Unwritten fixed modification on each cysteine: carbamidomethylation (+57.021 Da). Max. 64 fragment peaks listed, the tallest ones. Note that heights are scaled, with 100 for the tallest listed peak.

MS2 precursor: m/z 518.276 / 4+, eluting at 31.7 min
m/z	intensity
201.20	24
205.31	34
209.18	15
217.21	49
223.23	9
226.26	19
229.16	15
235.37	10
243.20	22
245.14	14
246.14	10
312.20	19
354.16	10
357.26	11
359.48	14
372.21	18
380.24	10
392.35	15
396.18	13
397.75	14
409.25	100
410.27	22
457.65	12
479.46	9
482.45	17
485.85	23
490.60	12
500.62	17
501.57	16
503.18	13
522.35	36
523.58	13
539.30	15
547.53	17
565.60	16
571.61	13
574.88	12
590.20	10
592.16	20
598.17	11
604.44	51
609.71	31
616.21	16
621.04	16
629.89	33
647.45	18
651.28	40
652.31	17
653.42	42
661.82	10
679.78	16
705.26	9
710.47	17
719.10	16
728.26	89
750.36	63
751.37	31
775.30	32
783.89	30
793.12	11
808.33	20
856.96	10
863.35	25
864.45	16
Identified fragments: 312.20 (y2), 409.25 (y3), 205.31 (y3++), 522.35 (y4), 651.28 (y5), 750.36 (y6), 863.35 (y7), 629.89 (y10++), 728.26 (y12++), 856.96 (y14++), 245.14 (b2), 616.21 (b5), 357.26 (b6++), 604.44 (b10++), 710.47 (b12++), 775.30 (b13++), 217.21 (a2), 410.27 (y3 isotope), 652.31 (y5 isotope), 751.37 (y6 isotope), 864.45 (y7 isotope)
Sequence: LMNKEPVEEHIVELPHR
Confidence in the match: very high, 99%
Mods: none; Chemical formula: C91H148N26O27S; Calculated monoisotopic mass: 2069.0728 Da; Bond coverage: 11 of 16; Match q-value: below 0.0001; From protein: Catabolite control protein A (ccpA, P25144); Position in protein: 309-325; Protein's organism: Bacillus subtilis; Neutral mass: 2069.075 Da; Residues whose order the peaks leave open: L1-M2, K4-E5, E8-H10, H16-R17

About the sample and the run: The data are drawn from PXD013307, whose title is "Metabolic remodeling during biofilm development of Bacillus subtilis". Biological source: Bacillus subtilis subsp. subtilis NCIB 3610 = ATCC 6051 = DSM 10. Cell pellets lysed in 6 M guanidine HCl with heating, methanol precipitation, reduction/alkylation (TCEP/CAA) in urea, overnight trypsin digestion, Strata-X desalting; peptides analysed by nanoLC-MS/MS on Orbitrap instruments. Conditions of this sample: strain: NCIB 3610; material: pellicle biofilm cells; time: 28 h. Proteins were proteolysed with trypsin. The spectra were recorded with HCD fragmentation. Fragment masses are of low resolution, good to about 0.5 m/z.